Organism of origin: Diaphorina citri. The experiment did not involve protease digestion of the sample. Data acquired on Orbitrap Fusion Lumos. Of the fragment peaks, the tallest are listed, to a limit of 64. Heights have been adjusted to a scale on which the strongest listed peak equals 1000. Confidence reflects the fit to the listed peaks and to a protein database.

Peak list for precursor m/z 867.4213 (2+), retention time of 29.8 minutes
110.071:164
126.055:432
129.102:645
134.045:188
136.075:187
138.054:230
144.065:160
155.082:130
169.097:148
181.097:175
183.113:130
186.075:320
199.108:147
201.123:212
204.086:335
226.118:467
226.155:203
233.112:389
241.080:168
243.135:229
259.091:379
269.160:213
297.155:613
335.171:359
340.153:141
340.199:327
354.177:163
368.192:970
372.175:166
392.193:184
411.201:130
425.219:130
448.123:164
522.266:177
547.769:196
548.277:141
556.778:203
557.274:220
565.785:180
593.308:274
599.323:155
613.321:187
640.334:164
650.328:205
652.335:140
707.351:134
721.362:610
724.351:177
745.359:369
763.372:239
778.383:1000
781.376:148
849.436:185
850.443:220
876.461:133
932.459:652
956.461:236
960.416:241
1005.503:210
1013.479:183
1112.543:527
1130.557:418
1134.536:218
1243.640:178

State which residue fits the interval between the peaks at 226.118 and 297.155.
With a residue mass of 71.037, alanine (A) matches the gap of 71.037.

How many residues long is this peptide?
Its length is 20 residues.

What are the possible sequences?
APGAAPGAGAGPGPTIEEVD (very high, 99%)

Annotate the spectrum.
m/z 134.05: y1+
m/z 155.08: PG internal
m/z 169.10: b2+
m/z 181.10: PT-H2O internal
m/z 199.11: PT internal
m/z 226.12: b3+
m/z 233.11: y2+
m/z 241.08: EE-H2O internal
m/z 243.14: IE internal
m/z 259.09: EE internal
m/z 269.16: a4+
m/z 297.16: b4+
m/z 340.20: a5+
m/z 354.18: PGAGA internal
m/z 368.19: b5+
m/z 372.18: IEE internal
m/z 411.20: PGAGAG internal
m/z 522.27: b7+
m/z 593.31: b8+
m/z 650.33: b9+
m/z 721.36: b10+
m/z 778.38: b11+
m/z 932.46: b13+
m/z 956.46: y9+
m/z 1013.48: y10+
m/z 1112.54: b15-H2O+
m/z 1130.56: b15+
m/z 1243.64: b16+

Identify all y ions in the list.
y1, y2, y9 and y10.

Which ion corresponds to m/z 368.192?
Peak m/z 368.192 -> b5+: the first 5 residues (APGAA), charge 1+.